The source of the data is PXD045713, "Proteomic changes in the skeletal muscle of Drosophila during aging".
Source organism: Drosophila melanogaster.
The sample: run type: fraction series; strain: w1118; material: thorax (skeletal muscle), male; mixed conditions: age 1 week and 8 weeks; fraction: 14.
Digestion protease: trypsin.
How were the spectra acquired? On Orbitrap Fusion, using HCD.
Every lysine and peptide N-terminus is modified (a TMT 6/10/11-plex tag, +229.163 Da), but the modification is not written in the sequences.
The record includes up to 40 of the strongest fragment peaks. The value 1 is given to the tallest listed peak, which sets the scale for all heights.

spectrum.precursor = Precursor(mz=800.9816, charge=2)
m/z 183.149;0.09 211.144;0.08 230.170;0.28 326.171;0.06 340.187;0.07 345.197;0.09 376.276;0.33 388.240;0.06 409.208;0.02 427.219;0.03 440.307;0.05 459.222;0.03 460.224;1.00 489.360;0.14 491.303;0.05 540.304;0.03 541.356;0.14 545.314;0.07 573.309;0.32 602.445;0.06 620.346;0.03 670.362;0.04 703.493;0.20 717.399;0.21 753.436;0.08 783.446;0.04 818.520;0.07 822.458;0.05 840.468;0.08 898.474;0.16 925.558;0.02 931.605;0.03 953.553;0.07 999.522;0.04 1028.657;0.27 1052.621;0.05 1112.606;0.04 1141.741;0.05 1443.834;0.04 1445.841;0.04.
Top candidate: DDIPLDTLLK
Conf.: confident
Runners-up: none
PTMs: only the fixed ones
Theoretical neutral mass: 1599.9489 Da
Explained intensity: 77%
Source protein: Ubiquitin carboxyl-terminal hydrolase 7 (Usp7, Q9VYQ8)
Species: Drosophila melanogaster
Order taken from the database: none
Ion assignments: {"460.224": "b2", "376.276": "y1", "573.309": "b3", "230.170": "whole tag", "1028.657": "y7", "703.493": "y4", "898.474": "b6", "489.360": "y2", "345.197": "b1", "183.149": "internal IP-CO", "211.144": "internal IP", "545.314": "a3", "818.520": "y5", "602.445": "y3", "326.171": "internal DIP", "1141.741": "y8", "999.522": "b7", "670.362": "b4", "1112.606": "b8", "783.446": "b5", "427.219": "internal PLDT", "540.304": "internal PLDTL", "931.605": "y6"}